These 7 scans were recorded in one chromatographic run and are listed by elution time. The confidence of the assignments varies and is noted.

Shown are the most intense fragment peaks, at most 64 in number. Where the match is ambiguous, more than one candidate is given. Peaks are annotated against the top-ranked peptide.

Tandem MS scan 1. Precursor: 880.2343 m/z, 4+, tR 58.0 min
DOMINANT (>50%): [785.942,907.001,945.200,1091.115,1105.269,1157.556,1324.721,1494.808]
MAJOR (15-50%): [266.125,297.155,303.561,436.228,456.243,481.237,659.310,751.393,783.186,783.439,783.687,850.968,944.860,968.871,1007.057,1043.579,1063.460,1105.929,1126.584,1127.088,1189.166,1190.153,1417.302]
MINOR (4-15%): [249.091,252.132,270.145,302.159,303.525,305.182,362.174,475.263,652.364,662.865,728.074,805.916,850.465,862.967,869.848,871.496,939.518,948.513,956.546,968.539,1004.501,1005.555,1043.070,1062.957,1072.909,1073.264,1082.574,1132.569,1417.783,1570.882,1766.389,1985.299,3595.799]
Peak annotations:
252.132,internal PAT-H2O
270.145,internal PAT
297.155,internal PQA
305.182,y3
456.243,internal PETK
481.237,internal PSPQA
652.364,internal PETKPV
785.942,y15++
850.465,y16++
850.968,y16++ M+1
907.001,y17++
944.860,y27+++
945.200,y27+++ M+1
956.546,y18++
968.539,y28+++
968.871,y28+++ M+1
1007.057,y19++
1043.579,y30+++
1091.115,y21++
1189.166,y23++
1570.882,y15
Best hit: TTPSPQAPETKPVPATVLEPVTLRPEASTTLASK with an M+3 precursor - good
Calculated mass: 3513.8930 Da | Bonds covered: 11 of 33 | Observed mass: 3516.908 Da (M+3 peak)

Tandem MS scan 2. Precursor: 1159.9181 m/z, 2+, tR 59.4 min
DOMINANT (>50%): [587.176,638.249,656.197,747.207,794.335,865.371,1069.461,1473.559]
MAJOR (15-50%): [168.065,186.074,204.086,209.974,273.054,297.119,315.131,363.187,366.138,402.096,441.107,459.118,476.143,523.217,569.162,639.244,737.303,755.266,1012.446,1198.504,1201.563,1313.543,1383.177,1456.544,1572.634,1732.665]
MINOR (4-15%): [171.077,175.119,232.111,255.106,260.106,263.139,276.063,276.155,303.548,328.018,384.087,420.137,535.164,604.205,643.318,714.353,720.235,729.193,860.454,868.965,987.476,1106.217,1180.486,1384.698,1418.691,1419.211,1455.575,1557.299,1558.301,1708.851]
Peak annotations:
232.111,internal C[Carbamidomethyl]V-CO
260.106,internal C[Carbamidomethyl]V
273.054,b2
276.063,internal C[Carbamidomethyl]D
276.155,y2
297.119,internal EGQ-H2O
315.131,internal EGQ
363.187,y3
384.087,b3-H2O
402.096,b3
420.137,internal C[Carbamidomethyl]VC[Carbamidomethyl]
441.107,b4-H2O
459.118,b4
523.217,y4
535.164,internal C[Carbamidomethyl]VC[Carbamidomethyl]D
569.162,b5-H2O
587.176,b5
638.249,y5
729.193,b6-H2O
747.207,b6
794.335,y7
865.371,y8
1012.446,y9
1069.461,y10
1180.486,y11-H2O
1198.504,y11
1456.544,y13-NH3
1473.559,y13
1572.634,y14
1732.665,y15
Best hit: C[Pyro-carbamidomethyl]EEGQC[Carbamidomethyl]VC[Carbamidomethyl]DEGFAGVDC[Carbamidomethyl]SEK - fair
Observed mass: 2317.822 Da

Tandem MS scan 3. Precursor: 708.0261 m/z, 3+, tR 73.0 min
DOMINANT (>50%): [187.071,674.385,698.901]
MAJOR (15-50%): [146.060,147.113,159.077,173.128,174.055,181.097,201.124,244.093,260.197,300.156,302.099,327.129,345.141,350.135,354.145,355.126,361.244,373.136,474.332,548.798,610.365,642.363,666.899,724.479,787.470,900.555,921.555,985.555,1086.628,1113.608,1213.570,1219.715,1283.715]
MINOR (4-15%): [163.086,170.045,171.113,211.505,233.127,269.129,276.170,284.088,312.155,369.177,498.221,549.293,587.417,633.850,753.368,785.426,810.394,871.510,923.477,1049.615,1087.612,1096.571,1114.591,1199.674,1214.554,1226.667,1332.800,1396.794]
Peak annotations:
147.113,y1
159.077,a2
171.113,internal LG
187.071,b2
244.093,b3
260.197,y2
284.088,internal DGE-H2O
302.099,internal DGE
345.141,a4
350.135,internal GEY
354.145,internal YW[Trp->Kynurenin]
355.126,b4-H2O
361.244,y3
373.136,b4
474.332,y4
548.798,y9-NH3++
587.417,y5
610.365,y11-CH4SO++
633.850,y11-NH3++
642.363,y11++
666.899,y12-CH4SO++
698.901,y12++
724.479,y6
785.426,y13-NH3++
871.510,y7
921.555,y8-CH4SO
985.555,y8
1049.615,y9-CH4SO
1096.571,y9-NH3
1113.608,y9
1219.715,y11-CH4SO
1283.715,y11
1332.800,y12-CH4SO
1396.794,y12
Best hit: ADGEYW[Trp->Kynurenin]LGLQNM[Oxidation]HLLTLK - good
Calculated mass: 2121.0565 Da | Bonds covered: 14 of 17 | Observed mass: 2121.056 Da

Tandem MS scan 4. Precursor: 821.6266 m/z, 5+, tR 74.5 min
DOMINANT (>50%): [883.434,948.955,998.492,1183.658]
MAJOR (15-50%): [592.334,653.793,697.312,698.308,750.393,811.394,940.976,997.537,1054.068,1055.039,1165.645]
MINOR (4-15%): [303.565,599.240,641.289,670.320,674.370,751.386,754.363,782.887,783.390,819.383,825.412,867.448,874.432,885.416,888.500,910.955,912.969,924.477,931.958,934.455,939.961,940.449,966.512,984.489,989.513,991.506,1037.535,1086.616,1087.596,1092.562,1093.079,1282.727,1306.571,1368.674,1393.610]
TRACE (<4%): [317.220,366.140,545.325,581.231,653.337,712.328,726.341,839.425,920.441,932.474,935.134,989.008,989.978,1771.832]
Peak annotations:
317.220,y3
545.325,y5
592.334,y11++
674.370,y6
839.425,y16-NH3++
874.432,b16-H2O++
883.434,b16++
888.500,y8
932.474,y18-NH3++
939.961,b17-H2O++
940.449,b17-NH3++
940.976,y18++
948.955,b17++
989.008,y19-NH3++
989.513,y19-NH3++ M+1
989.978,b18-NH3++
997.537,y19++
998.492,b18++
1054.068,y20++
1055.039,b19++
1086.616,y10
1165.645,y11-H2O
1183.658,y11
1282.727,y12
Best hit: KPPLIDREPGEETTSDMVIIGESTSHVPPTTLEDIVAK with an M+2 precursor - good
Calculated mass: 4101.0828 Da | Bonds covered: 12 of 37 | Observed mass: 4103.097 Da (M+2 peak)

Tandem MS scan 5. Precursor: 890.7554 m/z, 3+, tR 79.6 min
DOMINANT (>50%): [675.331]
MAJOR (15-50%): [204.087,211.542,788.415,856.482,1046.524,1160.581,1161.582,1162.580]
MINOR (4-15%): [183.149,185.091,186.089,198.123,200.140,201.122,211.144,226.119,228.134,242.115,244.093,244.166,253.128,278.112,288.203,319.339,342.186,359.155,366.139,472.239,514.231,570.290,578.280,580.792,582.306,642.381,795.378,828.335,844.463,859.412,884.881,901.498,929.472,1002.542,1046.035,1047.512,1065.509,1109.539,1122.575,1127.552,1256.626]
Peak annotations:
226.119,b2-H2O
244.093,internal DGA
359.155,b3
472.239,b4
578.280,y5
675.331,y6
788.415,y7
884.881,b16++
901.498,y8
1002.542,y9
Best hit: DKDIPSFTEDGADEFTLIPDSTQK with an M+1 precursor - good
Calculated mass: 2668.2392 Da | Bonds covered: 7 of 23 | Observed mass: 2669.244 Da (M+1 peak)

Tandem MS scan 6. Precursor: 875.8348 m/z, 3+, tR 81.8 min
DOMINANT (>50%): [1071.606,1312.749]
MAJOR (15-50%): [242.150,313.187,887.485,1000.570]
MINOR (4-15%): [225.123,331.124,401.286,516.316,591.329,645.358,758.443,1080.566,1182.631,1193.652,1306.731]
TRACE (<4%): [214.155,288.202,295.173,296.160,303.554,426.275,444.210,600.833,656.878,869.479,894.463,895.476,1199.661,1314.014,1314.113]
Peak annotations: nothing assigned
Best hit: unassigned
Observed mass: 2624.483 Da

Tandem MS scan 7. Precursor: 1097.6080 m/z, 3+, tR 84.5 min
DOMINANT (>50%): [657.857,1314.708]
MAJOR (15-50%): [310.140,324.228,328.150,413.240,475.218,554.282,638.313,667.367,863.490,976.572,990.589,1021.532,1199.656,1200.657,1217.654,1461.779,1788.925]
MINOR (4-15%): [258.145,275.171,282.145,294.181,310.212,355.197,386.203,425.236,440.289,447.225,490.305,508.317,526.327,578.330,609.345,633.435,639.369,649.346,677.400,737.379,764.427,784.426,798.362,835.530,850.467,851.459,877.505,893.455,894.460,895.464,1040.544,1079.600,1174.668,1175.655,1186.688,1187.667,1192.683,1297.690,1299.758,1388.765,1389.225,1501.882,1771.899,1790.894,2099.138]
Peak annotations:
258.145,y2-NH3
275.171,y2
282.145,b3-H2O
294.181,internal PPV
310.140,internal PTE-H2O
310.212,internal PLV
324.228,internal PII
328.150,internal PTE
386.203,y3-H2O
413.240,b4
475.218,internal PTEF
508.317,b5-H2O
526.327,b5
554.282,internal PLVDE
578.330,internal PPVGNI
633.435,internal PIIPLV
638.313,y5
649.346,y12-NH3++
657.857,y12++
667.367,internal PLVDEL
737.379,y6
835.530,b8
850.467,y7
1021.532,y9
1079.600,b10
1174.668,b11-H2O
1192.683,b11
1217.654,y11
1297.690,y12-NH3
1314.708,y12
1461.779,y13
1501.882,b14
1771.899,y16-NH3
1788.925,y16
Best hit: TTPIIPLVDELPVIPTEFPPVGNIVSFEQK with an M+1 precursor - good
Calculated mass: 3288.7897 Da | Bonds covered: 14 of 29 | Observed mass: 3289.802 Da (M+1 peak)

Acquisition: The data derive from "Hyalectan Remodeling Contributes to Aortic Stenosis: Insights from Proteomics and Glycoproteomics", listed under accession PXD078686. Sample organism: Homo sapiens. Conditions of this sample: material: aortic valve leaflet; extract: 4 M guanidine hydrochloride extract (core matrisome), deglycosylated. The peptides result from digestion with trypsin. The instrument was Q Exactive HF, and the fragmentation method was HCD.